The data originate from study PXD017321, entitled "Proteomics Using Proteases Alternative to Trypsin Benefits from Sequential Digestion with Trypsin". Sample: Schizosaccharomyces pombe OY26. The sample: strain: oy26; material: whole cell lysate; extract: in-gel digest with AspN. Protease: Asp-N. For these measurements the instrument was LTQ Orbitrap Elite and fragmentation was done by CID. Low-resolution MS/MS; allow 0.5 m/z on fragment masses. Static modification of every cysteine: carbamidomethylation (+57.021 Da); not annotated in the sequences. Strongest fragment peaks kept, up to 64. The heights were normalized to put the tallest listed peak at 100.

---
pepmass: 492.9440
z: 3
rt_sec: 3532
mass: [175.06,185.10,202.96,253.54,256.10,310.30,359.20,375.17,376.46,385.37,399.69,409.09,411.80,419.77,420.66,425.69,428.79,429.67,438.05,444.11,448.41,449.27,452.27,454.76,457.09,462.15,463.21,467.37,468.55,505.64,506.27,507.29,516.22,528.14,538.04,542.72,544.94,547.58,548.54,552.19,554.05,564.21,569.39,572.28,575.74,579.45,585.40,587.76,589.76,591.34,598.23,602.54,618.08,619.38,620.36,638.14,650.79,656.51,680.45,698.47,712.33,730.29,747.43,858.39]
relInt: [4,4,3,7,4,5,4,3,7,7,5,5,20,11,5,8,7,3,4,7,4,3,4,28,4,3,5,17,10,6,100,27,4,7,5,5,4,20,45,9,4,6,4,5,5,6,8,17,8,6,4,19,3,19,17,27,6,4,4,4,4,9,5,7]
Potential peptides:
#1 DSATKNIKIPSRF	high
Precursor error: +0.4 ppm
Matched intensity: 43%
Bonds covered: 8 of 12
Protein: Acetolactate synthase, mitochondrial (ilv1, P36620)
Location: 431-443
Neutral mass: 1475.810 Da
Ions assigned: 409.09 = y3 | 506.27 = y4 | 619.38 = y5 | 747.43 = y6 | 552.19 = y9²⁺ | 602.54 = y10²⁺ | 638.14 = y11²⁺ | 454.76 = y12³⁺ | 202.96 = b2 | 375.17 = b4 | 730.29 = b7 | 858.39 = b8 | 256.10 = b3-H2O | 175.06 = a2 | 507.29 = y4 M+1